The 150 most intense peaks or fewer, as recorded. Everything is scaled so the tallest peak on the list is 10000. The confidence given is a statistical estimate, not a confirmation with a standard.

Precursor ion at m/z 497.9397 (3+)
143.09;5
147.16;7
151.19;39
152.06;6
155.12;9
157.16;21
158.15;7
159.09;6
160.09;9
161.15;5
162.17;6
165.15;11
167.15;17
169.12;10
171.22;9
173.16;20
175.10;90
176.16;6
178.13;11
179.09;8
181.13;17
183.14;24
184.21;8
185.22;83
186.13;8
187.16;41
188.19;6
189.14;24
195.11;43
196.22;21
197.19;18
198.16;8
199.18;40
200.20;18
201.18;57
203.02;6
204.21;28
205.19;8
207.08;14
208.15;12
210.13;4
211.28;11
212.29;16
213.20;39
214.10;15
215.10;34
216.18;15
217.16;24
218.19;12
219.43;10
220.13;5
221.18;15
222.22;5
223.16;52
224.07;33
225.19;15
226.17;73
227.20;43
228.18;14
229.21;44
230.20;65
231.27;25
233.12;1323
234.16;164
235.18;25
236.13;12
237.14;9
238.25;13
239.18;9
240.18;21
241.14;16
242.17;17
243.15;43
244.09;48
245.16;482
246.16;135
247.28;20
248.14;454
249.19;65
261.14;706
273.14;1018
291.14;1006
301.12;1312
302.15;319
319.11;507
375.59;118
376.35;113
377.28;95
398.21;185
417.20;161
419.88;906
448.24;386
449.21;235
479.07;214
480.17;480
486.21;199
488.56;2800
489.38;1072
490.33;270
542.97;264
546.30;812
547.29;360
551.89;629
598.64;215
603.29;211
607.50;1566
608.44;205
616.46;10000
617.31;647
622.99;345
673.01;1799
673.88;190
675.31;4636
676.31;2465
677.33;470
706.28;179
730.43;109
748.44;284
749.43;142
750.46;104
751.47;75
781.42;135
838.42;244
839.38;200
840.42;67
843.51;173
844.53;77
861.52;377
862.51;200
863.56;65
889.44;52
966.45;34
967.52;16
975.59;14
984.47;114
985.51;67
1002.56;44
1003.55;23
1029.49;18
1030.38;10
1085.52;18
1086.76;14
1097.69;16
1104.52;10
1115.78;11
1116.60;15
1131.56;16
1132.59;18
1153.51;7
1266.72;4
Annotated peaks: 603.29 [y(5)] | 673.01 [y(12)²⁺] | 675.31 [b(6)] | 622.99 [b(11)²⁺] | 319.11 [a(3)] | 676.31 [b(6) 13C]
Suggested sequence: FQALQSVDILETK
Chance of being right: 0.95
PTMs: none | Molecular formula: C67H110N16O22 | Precursor error: -0.5 ppm | Backbone bonds with an ion: 4 of 12 | Protein's organism: Homo sapiens

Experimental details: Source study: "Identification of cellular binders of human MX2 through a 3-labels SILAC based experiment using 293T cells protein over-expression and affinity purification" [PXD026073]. Sample organism: Homo sapiens. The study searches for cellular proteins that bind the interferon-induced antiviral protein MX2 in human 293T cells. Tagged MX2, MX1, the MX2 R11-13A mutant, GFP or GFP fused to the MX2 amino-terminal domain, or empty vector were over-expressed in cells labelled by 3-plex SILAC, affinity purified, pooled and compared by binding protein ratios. The sample: strain: 293T; material: cell lysate; extract: streptavidin affinity purification. Digestion protease: trypsin. Instrument = LTQ Orbitrap Velos. Fragment masses are of low resolution, good to about 0.5 m/z.